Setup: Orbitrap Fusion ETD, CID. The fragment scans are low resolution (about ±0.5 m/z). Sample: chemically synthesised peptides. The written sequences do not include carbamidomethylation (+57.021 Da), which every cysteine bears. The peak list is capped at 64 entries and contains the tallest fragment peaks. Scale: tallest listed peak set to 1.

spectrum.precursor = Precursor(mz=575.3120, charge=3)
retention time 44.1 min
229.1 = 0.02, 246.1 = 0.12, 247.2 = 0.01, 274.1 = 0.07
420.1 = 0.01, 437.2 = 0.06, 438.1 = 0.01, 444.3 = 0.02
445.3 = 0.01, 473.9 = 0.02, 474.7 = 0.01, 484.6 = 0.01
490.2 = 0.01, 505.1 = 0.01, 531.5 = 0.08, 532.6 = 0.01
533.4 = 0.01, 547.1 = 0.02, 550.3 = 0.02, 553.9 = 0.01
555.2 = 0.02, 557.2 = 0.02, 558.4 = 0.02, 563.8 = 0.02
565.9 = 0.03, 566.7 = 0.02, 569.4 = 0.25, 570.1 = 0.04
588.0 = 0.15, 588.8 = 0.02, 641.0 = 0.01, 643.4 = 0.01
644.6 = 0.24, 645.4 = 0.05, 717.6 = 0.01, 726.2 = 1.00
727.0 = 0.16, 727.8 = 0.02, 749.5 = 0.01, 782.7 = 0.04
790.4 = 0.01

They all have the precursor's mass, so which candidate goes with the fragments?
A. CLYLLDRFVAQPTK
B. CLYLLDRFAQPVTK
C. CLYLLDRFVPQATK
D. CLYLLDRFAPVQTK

B
Matched fragment ions of the b and y series: 11 for A, 13 for B, 11 for C and 11 for D.

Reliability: firm
Peak annotations: {"y12^2+": 726.2, "precursor-H2O^3+": 569.4, "y11^2+": 644.6, "y10^2+": 588.0, "a2": 246.1, "y9^2+": 531.5, "b2": 274.1, "b3": 437.2, "y13^2+": 782.7, "y8^2+": 473.9, "y4": 444.3, "b3 13C": 438.1}